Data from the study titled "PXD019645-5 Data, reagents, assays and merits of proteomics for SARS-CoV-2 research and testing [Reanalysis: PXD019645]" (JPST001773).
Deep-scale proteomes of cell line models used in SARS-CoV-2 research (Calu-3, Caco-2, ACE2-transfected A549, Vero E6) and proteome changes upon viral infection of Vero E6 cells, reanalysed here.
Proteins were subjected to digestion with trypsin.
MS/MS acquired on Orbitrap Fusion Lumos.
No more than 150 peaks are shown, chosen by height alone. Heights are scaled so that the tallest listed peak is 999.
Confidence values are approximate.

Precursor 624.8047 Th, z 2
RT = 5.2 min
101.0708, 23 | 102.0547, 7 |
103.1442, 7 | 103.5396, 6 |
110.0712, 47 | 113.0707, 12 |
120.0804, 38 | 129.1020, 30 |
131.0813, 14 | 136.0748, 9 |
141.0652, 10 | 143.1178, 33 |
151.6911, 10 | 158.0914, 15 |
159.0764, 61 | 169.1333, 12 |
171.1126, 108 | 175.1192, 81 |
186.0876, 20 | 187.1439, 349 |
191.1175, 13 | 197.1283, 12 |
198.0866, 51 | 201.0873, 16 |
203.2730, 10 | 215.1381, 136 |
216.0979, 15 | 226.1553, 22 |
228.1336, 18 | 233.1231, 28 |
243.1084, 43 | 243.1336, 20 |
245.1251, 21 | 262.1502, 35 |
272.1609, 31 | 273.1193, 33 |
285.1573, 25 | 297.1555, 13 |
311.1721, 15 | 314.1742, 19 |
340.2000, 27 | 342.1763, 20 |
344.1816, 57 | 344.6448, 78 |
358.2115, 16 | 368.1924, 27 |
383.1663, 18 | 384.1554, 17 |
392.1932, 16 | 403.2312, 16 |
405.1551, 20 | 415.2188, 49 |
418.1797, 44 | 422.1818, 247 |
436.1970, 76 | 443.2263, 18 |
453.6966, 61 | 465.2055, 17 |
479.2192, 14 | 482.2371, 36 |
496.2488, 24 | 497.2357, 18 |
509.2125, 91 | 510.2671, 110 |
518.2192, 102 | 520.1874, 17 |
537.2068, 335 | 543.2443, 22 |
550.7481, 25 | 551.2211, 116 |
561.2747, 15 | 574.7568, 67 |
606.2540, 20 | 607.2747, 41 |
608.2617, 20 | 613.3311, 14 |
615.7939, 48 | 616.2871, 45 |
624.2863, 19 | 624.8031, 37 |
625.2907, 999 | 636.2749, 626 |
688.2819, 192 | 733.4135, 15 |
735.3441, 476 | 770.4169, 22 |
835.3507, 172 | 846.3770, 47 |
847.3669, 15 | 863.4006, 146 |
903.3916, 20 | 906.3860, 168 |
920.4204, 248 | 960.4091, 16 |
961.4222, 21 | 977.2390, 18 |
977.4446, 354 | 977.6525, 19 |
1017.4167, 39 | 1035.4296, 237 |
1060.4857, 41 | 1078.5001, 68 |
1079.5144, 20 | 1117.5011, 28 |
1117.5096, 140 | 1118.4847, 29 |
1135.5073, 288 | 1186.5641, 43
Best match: IGTGGQVVDC(cam)SR
Confidence: confident, 99%
Modified residues: carbamidomethylation on C10; Molecular formula: C49H85N17O19S; Error: +1.6 ppm; Intensity explained: 50%; Backbone bonds with an ion: 11 of 11; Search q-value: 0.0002; Neutral mass: 1247.595 Da
Assignments:
- Imm-Q, 101.0708
- GT-CO internal, 131.0813
- GT-H2O internal, 141.0652
- a(2)+, 143.1178
- y(1)-NH3+, 158.0914
- GT internal, 159.0764
- b(2)+, 171.1126
- y(1)+, 175.1192
- GQ internal, 186.0876
- GTG-H2O internal, 198.0866
- GTG internal, 216.0979
- QV internal, 228.1336
- GGQ internal, 243.1084
- y(2)-NH3+, 245.1251
- y(2)+, 262.1502
- b(3)+, 272.1609
- GTGG internal, 273.1193
- GQV internal, 285.1573
- b(4)-H2O+, 311.1721
- GGQV internal, 342.1763
- b(5)-H2O+, 368.1924
- y(3)-NH3+, 405.1551
- y(3)+, 422.1818
- b(6)-H2O+, 496.2488
- b(6)-NH3+, 497.2357
- y(4)-NH3+, 520.1874
- y(4)+, 537.2068
- b(7)+, 613.3311
- p-H2O++, 615.7939
- p-NH3++, 616.2871
- p++, 624.8031
- y(5)+, 636.2749
- y(6)+, 735.3441
- y(7)-NH3+, 846.3770
- y(7)+, 863.4006
- y(8)-NH3+, 903.3916
- y(8)+, 920.4204
- y(9)-NH3+, 960.4091
- y(9)+, 977.4446
- y(10)-H2O+, 1060.4857
- y(10)+, 1078.5001
- y(11)-H2O+, 1117.5096
- y(11)-NH3+, 1118.4847
- y(11)+, 1135.5073
Probable co-eluting peptide: TLEAFHDTC(cam)R (2+), giving b(2)+ 215.1381, b(3)+ 344.1816, b(4)+ 415.2188, y(3)+ 436.1970, y(4)+ 551.2211, y(5)+ 688.2819, y(6)+ 835.3507, y(7)+ 906.3860, y(8)+ 1035.4296